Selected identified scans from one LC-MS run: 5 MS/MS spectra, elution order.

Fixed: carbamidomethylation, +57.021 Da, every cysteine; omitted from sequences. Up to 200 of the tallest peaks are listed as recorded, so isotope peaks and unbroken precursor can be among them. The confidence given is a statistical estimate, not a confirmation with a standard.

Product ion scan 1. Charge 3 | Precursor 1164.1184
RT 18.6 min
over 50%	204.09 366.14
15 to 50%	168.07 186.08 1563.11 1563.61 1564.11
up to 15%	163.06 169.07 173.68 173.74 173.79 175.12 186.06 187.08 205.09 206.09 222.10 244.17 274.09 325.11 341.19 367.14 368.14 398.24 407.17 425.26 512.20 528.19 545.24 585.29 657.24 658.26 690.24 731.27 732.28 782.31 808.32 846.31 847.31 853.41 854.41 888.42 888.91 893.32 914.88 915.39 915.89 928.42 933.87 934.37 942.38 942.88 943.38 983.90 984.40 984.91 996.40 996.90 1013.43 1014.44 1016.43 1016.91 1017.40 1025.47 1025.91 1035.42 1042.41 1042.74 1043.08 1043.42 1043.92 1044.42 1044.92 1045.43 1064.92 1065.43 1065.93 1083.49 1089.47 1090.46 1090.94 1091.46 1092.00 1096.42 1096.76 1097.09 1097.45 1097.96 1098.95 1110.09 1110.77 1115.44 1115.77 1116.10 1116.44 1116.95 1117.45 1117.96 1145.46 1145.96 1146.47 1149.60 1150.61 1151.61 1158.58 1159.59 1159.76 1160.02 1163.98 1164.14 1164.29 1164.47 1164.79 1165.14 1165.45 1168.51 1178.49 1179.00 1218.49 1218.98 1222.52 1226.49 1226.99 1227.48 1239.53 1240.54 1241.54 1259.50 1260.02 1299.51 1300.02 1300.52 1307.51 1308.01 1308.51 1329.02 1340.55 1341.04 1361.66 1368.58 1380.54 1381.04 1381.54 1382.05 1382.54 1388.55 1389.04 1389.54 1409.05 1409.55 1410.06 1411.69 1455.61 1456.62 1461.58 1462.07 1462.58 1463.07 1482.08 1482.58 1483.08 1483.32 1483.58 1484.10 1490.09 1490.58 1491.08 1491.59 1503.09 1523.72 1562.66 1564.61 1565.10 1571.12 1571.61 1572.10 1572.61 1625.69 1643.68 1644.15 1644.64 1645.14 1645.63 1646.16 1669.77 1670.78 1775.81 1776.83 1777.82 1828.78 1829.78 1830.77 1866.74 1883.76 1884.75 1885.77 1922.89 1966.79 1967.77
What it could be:
#1 GPN[+1606.5867]CSEPECPGNCHLR - strong
Fragment annotation:
| m/z | ion |
|---|---|
| 175.12 | y(1) |
| 853.41 | y(7) |
| 1013.43 | y(8) |
| 1239.53 | y(10) |
| 1368.58 | y(11) |
| 1455.61 | y(12) |
| 996.40 | y(8)-NH3 |
| 846.31 | b(15)-H2O²⁺ |
| 168.07 | oxonium HexNAc-2H2O |
| 186.08 | oxonium HexNAc-H2O |
| 204.09 | oxonium HexNAc |
| 366.14 | oxonium HexHexNAc |
| 512.20 | oxonium HexHexNAcFuc |
| 528.19 | oxonium Hex2HexNAc |
| 942.38 | Y0²⁺ |
| 1043.92 | Y1²⁺ |
| 1116.95 | Y1+Fuc²⁺ |
| 1145.46 | Y2²⁺ |
| 1218.49 | Y2+Fuc²⁺ |
| 1226.49 | Y3²⁺ |
| 1307.51 | Y4²⁺ |
| 1388.55 | Y5²⁺ |
| 1883.76 | Y0 |
| 169.07 | oxonium HexNAc-2H2O+i |
| 187.08 | oxonium HexNAc-H2O+i |
| 205.09 | oxonium HexNAc+i |
| 206.09 | oxonium HexNAc+2i |
| 367.14 | oxonium HexHexNAc+i |
| 368.14 | oxonium HexHexNAc+2i |
| 854.41 | y(7)+i |
| 942.88 | Y0²⁺+i |
| 943.38 | Y0²⁺+2i |
| 1014.44 | y(8)+i |
| 1044.42 | Y1²⁺+i |
| 1044.92 | Y1²⁺+2i |
| 1045.43 | Y1²⁺+3i |
| 1117.45 | Y1+Fuc²⁺+i |
| 1117.96 | Y1+Fuc²⁺+2i |
| 1145.96 | Y2²⁺+i |
| 1146.47 | Y2²⁺+2i |
| 1226.99 | Y3²⁺+i |
| 1240.54 | y(10)+i |
| 1241.54 | y(10)+2i |
| 1308.01 | Y4²⁺+i |
| 1308.51 | Y4²⁺+2i |
| 1389.04 | Y5²⁺+i |
| 1389.54 | Y5²⁺+2i |
| 1456.62 | y(12)+i |
| 1884.75 | Y0+i |

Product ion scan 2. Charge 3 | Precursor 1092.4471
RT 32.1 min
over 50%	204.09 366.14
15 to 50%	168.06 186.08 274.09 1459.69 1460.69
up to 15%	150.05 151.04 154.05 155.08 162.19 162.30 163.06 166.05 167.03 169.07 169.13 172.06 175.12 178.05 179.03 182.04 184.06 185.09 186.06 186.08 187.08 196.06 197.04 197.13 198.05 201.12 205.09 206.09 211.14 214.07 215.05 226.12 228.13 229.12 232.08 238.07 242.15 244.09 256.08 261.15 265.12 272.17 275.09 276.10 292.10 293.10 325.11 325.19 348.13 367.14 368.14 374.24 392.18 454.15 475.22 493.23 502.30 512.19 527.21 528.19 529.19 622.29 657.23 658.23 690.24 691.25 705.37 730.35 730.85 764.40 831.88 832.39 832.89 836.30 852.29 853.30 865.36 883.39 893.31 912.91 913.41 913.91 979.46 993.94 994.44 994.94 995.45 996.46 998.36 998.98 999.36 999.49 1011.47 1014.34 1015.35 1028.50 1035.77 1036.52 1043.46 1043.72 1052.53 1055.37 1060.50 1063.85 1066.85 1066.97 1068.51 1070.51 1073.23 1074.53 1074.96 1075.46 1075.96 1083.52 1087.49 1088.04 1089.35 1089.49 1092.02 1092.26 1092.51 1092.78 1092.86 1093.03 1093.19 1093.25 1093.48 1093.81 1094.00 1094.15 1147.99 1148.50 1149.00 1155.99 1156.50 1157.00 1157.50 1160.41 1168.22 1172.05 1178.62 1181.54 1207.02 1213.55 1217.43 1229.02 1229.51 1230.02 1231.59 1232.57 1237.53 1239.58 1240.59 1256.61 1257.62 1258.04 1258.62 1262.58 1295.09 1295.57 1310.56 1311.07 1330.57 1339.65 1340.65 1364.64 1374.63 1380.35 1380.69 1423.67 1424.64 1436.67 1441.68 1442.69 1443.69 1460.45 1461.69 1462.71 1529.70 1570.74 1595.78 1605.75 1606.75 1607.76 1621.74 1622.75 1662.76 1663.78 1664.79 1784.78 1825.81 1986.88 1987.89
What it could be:
#1 DIYTFDGALN[+2018.7084]K - strong
Fragment annotation:
| m/z | ion |
|---|---|
| 502.30 | y(5) |
| 229.12 | b(2) |
| 392.18 | b(3) |
| 883.39 | b(8) |
| 475.22 | b(4)-H2O |
| 201.12 | a(2) |
| 168.06 | oxonium HexNAc-2H2O |
| 186.08 | oxonium HexNAc-H2O |
| 204.09 | oxonium HexNAc |
| 274.09 | oxonium NeuAc-H2O |
| 292.10 | oxonium NeuAc |
| 366.14 | oxonium HexHexNAc |
| 512.19 | oxonium HexHexNAcFuc |
| 528.19 | oxonium Hex2HexNAc |
| 657.23 | oxonium HexHexNAcNeuAc |
| 730.35 | Y1²⁺ |
| 831.88 | Y2²⁺ |
| 912.91 | Y3²⁺ |
| 993.94 | Y4²⁺ |
| 1074.96 | Y5²⁺ |
| 1256.61 | Y0 |
| 1459.69 | Y1 |
| 1605.75 | Y1+Fuc |
| 1662.76 | Y2 |
| 1986.88 | Y4 |
| 228.13 | int LN |
| 242.15 | int GAL |
| 244.09 | int DGA |
| 265.12 | int YT |
| 169.07 | oxonium HexNAc-2H2O+i |
| 187.08 | oxonium HexNAc-H2O+i |
| 205.09 | oxonium HexNAc+i |
| 206.09 | oxonium HexNAc+2i |
| 275.09 | oxonium NeuAc-H2O+i |
| 276.10 | oxonium NeuAc-H2O+2i |
| 293.10 | oxonium NeuAc+i |
| 367.14 | oxonium HexHexNAc+i |
| 368.14 | oxonium HexHexNAc+2i |
| 529.19 | oxonium Hex2HexNAc+i |
| 658.23 | oxonium HexHexNAcNeuAc+i |
| 730.85 | Y1²⁺+i |
| 832.39 | Y2²⁺+i |
| 832.89 | Y2²⁺+2i |
| 913.41 | Y3²⁺+i |
| 913.91 | Y3²⁺+2i |
| 994.44 | Y4²⁺+i |
| 994.94 | Y4²⁺+2i |
| 995.45 | Y4²⁺+3i |
| 1075.46 | Y5²⁺+i |
| 1075.96 | Y5²⁺+2i |
| 1257.62 | Y0+i |
| 1258.62 | Y0+2i |
| 1460.69 | Y1+i |
| 1461.69 | Y1+2i |
| 1462.71 | Y1+3i |
| 1606.75 | Y1+Fuc+i |
| 1607.76 | Y1+Fuc+2i |
| 1987.89 | Y4+i |

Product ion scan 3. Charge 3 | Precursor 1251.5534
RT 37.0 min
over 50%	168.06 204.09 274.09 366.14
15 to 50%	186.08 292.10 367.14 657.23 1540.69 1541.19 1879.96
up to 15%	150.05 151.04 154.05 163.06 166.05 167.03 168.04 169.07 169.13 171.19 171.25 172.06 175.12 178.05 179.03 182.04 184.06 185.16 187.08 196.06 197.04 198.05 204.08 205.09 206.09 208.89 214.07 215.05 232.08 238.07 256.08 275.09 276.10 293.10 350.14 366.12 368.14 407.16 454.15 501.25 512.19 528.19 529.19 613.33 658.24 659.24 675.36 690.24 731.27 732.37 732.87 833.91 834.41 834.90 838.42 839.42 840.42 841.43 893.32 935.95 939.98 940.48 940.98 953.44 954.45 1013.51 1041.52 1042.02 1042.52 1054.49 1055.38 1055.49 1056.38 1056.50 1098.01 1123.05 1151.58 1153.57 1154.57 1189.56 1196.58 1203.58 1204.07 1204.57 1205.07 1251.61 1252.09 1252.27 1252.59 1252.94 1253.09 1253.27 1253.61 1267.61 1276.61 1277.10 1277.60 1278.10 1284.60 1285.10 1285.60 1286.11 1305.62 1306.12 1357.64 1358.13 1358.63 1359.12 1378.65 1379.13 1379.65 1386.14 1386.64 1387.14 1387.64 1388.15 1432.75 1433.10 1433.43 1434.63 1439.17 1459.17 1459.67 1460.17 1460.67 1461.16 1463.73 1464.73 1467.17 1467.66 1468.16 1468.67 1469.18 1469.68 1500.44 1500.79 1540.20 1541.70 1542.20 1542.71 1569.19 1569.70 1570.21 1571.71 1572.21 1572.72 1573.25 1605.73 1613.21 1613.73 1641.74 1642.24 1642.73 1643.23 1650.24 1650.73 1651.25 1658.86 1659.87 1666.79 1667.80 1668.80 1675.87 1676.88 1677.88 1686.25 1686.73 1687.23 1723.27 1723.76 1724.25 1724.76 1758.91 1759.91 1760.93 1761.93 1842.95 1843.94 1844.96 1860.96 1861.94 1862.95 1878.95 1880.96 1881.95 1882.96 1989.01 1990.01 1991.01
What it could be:
#1 VLPVNVTDYCQLVR with an N-glycan of about 2077 Da, composition not settled - strong
Fragment annotation:
| m/z | ion |
|---|---|
| 175.12 | y(1) |
| 838.42 | y(6) |
| 953.44 | y(7) |
| 1054.49 | y(8) |
| 1153.57 | y(9) |
| 1463.73 | y(12) |
| 732.37 | y(12)²⁺ |
| 168.06 | oxonium HexNAc-2H2O |
| 186.08 | oxonium HexNAc-H2O |
| 204.09 | oxonium HexNAc |
| 366.14 | oxonium HexHexNAc |
| 512.19 | oxonium HexHexNAcFuc |
| 528.19 | oxonium Hex2HexNAc |
| 939.98 | Y1²⁺ |
| 1041.52 | Y2²⁺ |
| 1203.58 | Y4²⁺ |
| 1284.60 | Y5²⁺ |
| 1675.87 | Y0 |
| 1878.95 | Y1 |
| 501.25 | int CQLV |
| 169.07 | oxonium HexNAc-2H2O+i |
| 187.08 | oxonium HexNAc-H2O+i |
| 205.09 | oxonium HexNAc+i |
| 206.09 | oxonium HexNAc+2i |
| 367.14 | oxonium HexHexNAc+i |
| 368.14 | oxonium HexHexNAc+2i |
| 529.19 | oxonium Hex2HexNAc+i |
| 732.87 | y(12)²⁺+i |
| 839.42 | y(6)+i |
| 840.42 | y(6)+2i |
| 841.43 | y(6)+3i |
| 1042.02 | Y2²⁺+i |
| 1042.52 | Y2²⁺+2i |
| 1055.49 | y(8)+i |
| 1056.50 | y(8)+2i |
| 1154.57 | y(9)+i |
| 1204.07 | Y4²⁺+i |
| 1204.57 | Y4²⁺+2i |
| 1205.07 | Y4²⁺+3i |
| 1285.10 | Y5²⁺+i |
| 1285.60 | Y5²⁺+2i |
| 1286.11 | Y5²⁺+3i |
| 1464.73 | y(12)+i |
| 1676.88 | Y0+i |
| 1677.88 | Y0+2i |
| 1879.96 | Y1+i |
| 1880.96 | Y1+2i |
| 1881.95 | Y1+3i |

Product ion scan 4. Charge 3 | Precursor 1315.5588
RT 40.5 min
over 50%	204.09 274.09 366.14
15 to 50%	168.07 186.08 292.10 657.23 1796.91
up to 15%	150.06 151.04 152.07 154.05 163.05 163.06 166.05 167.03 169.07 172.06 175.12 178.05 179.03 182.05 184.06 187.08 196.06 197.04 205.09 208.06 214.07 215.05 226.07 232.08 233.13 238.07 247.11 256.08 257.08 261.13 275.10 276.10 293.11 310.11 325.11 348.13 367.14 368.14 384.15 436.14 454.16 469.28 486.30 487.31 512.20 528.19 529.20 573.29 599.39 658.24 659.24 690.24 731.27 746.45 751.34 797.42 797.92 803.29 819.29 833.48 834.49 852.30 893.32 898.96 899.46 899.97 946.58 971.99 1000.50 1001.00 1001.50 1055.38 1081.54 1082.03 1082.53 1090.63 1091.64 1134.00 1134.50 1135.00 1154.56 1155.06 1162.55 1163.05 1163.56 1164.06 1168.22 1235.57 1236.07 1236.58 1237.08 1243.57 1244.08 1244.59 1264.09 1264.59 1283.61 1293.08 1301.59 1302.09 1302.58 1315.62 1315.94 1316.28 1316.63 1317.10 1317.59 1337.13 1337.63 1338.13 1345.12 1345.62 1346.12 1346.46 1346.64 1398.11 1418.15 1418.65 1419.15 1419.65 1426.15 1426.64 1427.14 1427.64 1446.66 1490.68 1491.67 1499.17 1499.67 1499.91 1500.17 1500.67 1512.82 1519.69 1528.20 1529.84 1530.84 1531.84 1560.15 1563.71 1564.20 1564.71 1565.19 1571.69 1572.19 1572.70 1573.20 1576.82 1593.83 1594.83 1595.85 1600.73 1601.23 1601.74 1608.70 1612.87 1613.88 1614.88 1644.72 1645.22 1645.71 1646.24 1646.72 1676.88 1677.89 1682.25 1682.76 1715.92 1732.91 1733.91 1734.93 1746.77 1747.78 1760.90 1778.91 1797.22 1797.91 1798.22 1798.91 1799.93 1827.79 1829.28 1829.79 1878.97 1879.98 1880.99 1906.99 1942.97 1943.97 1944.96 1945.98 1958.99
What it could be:
#1 M[+15.9949]IEN[+2350.8304]GSLSFLPTLR - strong
Fragment annotation:
| m/z | ion |
|---|---|
| 175.12 | y(1) |
| 486.30 | y(4) |
| 599.39 | y(5) |
| 833.48 | y(7) |
| 1090.63 | y(10) |
| 469.28 | y(4)-NH3 |
| 233.13 | a(2) |
| 168.07 | oxonium HexNAc-2H2O |
| 186.08 | oxonium HexNAc-H2O |
| 204.09 | oxonium HexNAc |
| 274.09 | oxonium NeuAc-H2O |
| 292.10 | oxonium NeuAc |
| 366.14 | oxonium HexHexNAc |
| 512.20 | oxonium HexHexNAcFuc |
| 528.19 | oxonium Hex2HexNAc |
| 657.23 | oxonium HexHexNAcNeuAc |
| 898.96 | Y1²⁺ |
| 971.99 | Y1+Fuc²⁺ |
| 1162.55 | Y4²⁺ |
| 1243.57 | Y5²⁺ |
| 1593.83 | Y0 |
| 1796.91 | Y1 |
| 1942.97 | Y1+Fuc |
| 169.07 | oxonium HexNAc-2H2O+i |
| 187.08 | oxonium HexNAc-H2O+i |
| 205.09 | oxonium HexNAc+i |
| 275.10 | oxonium NeuAc-H2O+i |
| 276.10 | oxonium NeuAc-H2O+2i |
| 293.11 | oxonium NeuAc+i |
| 367.14 | oxonium HexHexNAc+i |
| 368.14 | oxonium HexHexNAc+2i |
| 487.31 | y(4)+i |
| 529.20 | oxonium Hex2HexNAc+i |
| 658.24 | oxonium HexHexNAcNeuAc+i |
| 659.24 | oxonium HexHexNAcNeuAc+2i |
| 834.49 | y(7)+i |
| 899.46 | Y1²⁺+i |
| 899.97 | Y1²⁺+2i |
| 1091.64 | y(10)+i |
| 1163.05 | Y4²⁺+i |
| 1163.56 | Y4²⁺+2i |
| 1164.06 | Y4²⁺+3i |
| 1244.08 | Y5²⁺+i |
| 1594.83 | Y0+i |
| 1797.91 | Y1+i |
| 1798.91 | Y1+2i |
| 1943.97 | Y1+Fuc+i |
| 1944.96 | Y1+Fuc+2i |
| 1945.98 | Y1+Fuc+3i |

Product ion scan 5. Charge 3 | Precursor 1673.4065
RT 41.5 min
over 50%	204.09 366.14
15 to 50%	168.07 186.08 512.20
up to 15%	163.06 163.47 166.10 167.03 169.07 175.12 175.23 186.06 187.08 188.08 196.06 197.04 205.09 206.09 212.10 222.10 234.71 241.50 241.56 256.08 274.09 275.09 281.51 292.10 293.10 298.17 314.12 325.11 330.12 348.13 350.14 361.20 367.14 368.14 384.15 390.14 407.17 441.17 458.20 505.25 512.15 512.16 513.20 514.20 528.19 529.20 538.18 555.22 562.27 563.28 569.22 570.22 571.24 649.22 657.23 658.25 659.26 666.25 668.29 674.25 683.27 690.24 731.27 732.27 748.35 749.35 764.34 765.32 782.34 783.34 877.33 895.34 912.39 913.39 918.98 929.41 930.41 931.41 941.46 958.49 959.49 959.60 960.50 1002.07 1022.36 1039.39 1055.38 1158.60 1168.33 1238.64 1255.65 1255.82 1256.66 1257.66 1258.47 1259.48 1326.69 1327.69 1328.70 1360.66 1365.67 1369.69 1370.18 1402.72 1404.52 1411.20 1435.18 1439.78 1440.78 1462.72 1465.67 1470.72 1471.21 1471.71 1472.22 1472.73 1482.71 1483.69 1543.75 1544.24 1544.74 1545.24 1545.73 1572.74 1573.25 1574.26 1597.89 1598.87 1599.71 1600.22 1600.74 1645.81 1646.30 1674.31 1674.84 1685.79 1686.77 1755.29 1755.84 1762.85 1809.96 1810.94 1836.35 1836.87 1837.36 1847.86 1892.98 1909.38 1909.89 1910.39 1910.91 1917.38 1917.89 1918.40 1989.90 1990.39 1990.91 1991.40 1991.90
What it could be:
#1 NPNNDQVFPNGTLAPSIPIWGGSWR carrying about 2280 Da of N-glycan of unsettled composition, taking the precursor as the M+1 isotope peak - strong
Fragment annotation:
| m/z | ion |
|---|---|
| 175.12 | y(1) |
| 562.27 | y(5) |
| 748.35 | y(6) |
| 958.49 | y(8) |
| 1255.65 | y(11) |
| 1326.69 | y(12) |
| 1439.78 | y(13) |
| 555.22 | b(5) |
| 683.27 | b(6) |
| 782.34 | b(7) |
| 929.41 | b(8) |
| 1482.71 | b(14) |
| 666.25 | b(6)-NH3 |
| 765.32 | b(7)-NH3 |
| 912.39 | b(8)-NH3 |
| 1465.67 | b(14)-NH3 |
| 168.07 | oxonium HexNAc-2H2O |
| 186.08 | oxonium HexNAc-H2O |
| 204.09 | oxonium HexNAc |
| 366.14 | oxonium HexHexNAc |
| 512.20 | oxonium HexHexNAcFuc |
| 528.19 | oxonium Hex2HexNAc |
| 1470.72 | Y1²⁺ |
| 1543.75 | Y1+Fuc²⁺ |
| 212.10 | int PN |
| 441.17 | int PNND |
| 668.29 | int PNNDQV |
| 169.07 | oxonium HexNAc-2H2O+i |
| 187.08 | oxonium HexNAc-H2O+i |
| 188.08 | oxonium HexNAc-H2O+2i |
| 205.09 | oxonium HexNAc+i |
| 206.09 | oxonium HexNAc+2i |
| 367.14 | oxonium HexHexNAc+i |
| 368.14 | oxonium HexHexNAc+2i |
| 513.20 | oxonium HexHexNAcFuc+i |
| 514.20 | oxonium HexHexNAcFuc+2i |
| 529.20 | oxonium Hex2HexNAc+i |
| 563.28 | y(5)+i |
| 749.35 | y(6)+i |
| 783.34 | b(7)+i |
| 913.39 | b(8)-NH3+i |
| 930.41 | b(8)+i |
| 931.41 | b(8)+2i |
| 959.49 | y(8)+i |
| 960.50 | y(8)+2i |
| 1256.66 | y(11)+i |
| 1257.66 | y(11)+2i |
| 1327.69 | y(12)+i |
| 1328.70 | y(12)+2i |
| 1440.78 | y(13)+i |

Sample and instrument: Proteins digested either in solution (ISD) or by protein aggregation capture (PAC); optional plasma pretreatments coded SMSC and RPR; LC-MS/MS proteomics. The proteins were cleaved with trypsin. Note that fragmentation was by HCD.